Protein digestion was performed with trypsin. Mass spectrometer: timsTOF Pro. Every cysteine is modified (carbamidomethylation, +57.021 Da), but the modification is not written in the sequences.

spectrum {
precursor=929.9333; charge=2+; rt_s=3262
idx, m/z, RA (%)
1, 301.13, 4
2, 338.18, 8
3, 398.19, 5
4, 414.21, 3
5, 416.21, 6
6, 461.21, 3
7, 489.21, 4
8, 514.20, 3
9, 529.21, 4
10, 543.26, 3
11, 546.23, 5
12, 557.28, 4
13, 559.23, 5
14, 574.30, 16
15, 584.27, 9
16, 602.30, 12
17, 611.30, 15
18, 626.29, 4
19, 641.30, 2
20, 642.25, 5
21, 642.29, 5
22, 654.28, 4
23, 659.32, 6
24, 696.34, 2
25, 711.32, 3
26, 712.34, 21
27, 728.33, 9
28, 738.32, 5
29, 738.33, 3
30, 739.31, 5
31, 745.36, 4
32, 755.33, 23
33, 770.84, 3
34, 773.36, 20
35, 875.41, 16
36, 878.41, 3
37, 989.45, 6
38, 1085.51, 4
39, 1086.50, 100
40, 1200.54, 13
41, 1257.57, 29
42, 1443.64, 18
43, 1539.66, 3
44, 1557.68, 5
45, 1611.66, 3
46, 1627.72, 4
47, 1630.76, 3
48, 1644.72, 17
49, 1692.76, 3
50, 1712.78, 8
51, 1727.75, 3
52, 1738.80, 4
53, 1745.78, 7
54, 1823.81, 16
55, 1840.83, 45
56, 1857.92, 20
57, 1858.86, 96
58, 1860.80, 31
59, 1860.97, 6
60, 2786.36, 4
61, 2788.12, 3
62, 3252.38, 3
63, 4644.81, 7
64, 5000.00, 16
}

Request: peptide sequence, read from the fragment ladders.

Since the precursor at m/z 929.9333 has charge 2+, its neutral mass is 1857.852 Da.

y fragments, read from the C-terminus, starting with one water and one proton (19.018):
y2 338.18: +319.16 = a gap consistent with R + Y
y4 611.30: +273.12 = a gap consistent with C(+57.02) + L/I, or S + W
y5 712.34: +101.04 = T
y6 875.41: +163.07 = Y
y7 989.45: +114.04 = N
y8 1086.50: +97.05 = P
y9 1200.54: +114.04 = N
y10 1257.57: +57.03 = G
y11 1443.64: +186.07 = W
y12 1557.68: +114.04 = N
y13 1644.72: +87.04 = S
y14 1745.78: +101.06 = T
The last y ion falls 113.08 short of MH+, which corresponds to L/I

b ions in order from the N-terminus, measured from a proton (1.007):
b? 416.21: +415.20 = a stretch of undetermined residues
b? 602.30: +186.09 = W
b? 659.32: +57.02 = G
b? 773.36: +114.04 = N

Partial sequence: LTSNWGNPNYT[gap 273.12][gap 319.16]. Leu and Ile weigh the same, so both are written L.

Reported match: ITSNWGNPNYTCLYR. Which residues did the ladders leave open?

273.12: C[Carbamidomethyl]L, 273.115 by calculation
319.16: YR, 319.164 by calculation
The peptide's calculated mass is 1857.847 Da.

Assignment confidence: 99%
Fragment ions: 338.18 [y2+] | 611.30 [y4+] | 712.34 [y5+] | 875.41 [y6+] | 989.45 [y7+] | 1086.50 [y8+] | 1200.54 [y9+] | 1257.57 [y10+] | 1443.64 [y11+] | 1557.68 [y12+] | 1644.72 [y13+] | 1745.78 [y14+] | 416.21 [b4+] | 602.30 [b5+] | 659.32 [b6+] | 773.36 [b7+] | 1539.66 [y12-H2O+] | 770.84 [y12-NH3++] | 1627.72 [y13-NH3+] | 1727.75 [y14-H2O+] | 641.30 [b6-H2O+] | 642.29 [b6-NH3+] | 574.30 [a5+] | 745.36 [a7+] | 1858.86 [p+] | 301.13 [internal-NW] | 489.21 [internal-TSNW]